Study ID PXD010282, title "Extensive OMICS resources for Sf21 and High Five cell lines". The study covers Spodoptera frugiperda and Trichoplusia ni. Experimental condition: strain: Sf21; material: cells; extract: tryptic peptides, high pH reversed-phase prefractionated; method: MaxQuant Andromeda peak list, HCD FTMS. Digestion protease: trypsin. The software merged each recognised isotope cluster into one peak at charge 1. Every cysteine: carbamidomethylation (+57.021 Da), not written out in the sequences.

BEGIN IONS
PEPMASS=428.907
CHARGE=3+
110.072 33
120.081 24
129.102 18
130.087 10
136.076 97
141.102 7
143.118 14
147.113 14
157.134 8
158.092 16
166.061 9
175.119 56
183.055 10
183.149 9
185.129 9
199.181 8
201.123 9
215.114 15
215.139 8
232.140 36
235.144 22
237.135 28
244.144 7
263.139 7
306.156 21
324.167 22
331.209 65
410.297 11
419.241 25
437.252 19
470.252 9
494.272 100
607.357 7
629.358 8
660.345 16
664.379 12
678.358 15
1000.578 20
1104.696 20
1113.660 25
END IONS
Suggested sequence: VHSLPSGLYVGR
Confidence in the match: confident
Lower-ranked matches: nothing close
PTMs: none | Formula: C58H93N17O16 | Monoisotopic mass: 1283.6986 Da | Observed mass: 1283.699 Da | Order not fixed by the main ion series: V1-H2, P5-S6
Ions assigned: y1 175.119, y2 232.140, y3 331.209, y4 494.272, y5 607.357, y6 664.379, b2 237.135, b3 324.167, b4 437.252, b7 678.358, y1-NH3 158.092, y2-NH3 215.114, b3-H2O 306.156, b4-H2O 419.241, b7-H2O 660.345, int SL 201.123, int YV-CO 235.144, int YV 263.139, Imm-H 110.072, Imm-Y 136.076